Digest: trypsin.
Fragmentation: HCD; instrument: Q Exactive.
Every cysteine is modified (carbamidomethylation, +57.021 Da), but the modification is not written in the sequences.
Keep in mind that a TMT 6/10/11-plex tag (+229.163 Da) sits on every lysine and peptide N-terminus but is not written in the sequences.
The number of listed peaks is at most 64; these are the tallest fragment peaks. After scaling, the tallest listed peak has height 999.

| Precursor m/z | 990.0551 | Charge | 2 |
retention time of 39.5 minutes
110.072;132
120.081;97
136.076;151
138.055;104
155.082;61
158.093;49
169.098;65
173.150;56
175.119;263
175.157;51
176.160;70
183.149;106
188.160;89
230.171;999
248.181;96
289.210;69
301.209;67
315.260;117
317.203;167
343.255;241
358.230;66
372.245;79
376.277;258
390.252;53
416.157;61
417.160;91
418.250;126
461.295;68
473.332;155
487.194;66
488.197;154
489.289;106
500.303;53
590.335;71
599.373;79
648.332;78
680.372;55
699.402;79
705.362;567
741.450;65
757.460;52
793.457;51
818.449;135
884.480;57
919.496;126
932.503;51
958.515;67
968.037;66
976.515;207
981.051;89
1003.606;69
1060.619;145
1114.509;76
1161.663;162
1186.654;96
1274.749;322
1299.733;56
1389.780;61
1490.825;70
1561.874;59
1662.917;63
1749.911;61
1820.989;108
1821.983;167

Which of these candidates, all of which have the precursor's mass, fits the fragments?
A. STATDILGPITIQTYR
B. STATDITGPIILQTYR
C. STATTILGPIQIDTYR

Answer: B

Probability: 0.99
Assigned peaks: 230.171 is tag ion, 705.362 is b5, 1274.749 is y11, 175.119 is y1, 976.515 is b8, 317.203 is b1, 1161.663 is y10, 136.076 is immonium Y, 1060.619 is y9, 818.449 is b6, 919.496 is b7, 418.250 is b2, 489.289 is b3, 1186.654 is b10, 981.051 is prec-H2O²⁺, 590.335 is b4, 1490.825 is y13, 1003.606 is y8, 289.210 is a1, 461.295 is a3, 958.515 is b8-H2O, 1662.917 is y15, 1389.780 is y12, 155.082 is internal GP, 1561.874 is y14, 1299.733 is b11, 680.372 is y5, 390.252 is a2, 793.457 is y6, 158.093 is y1-NH3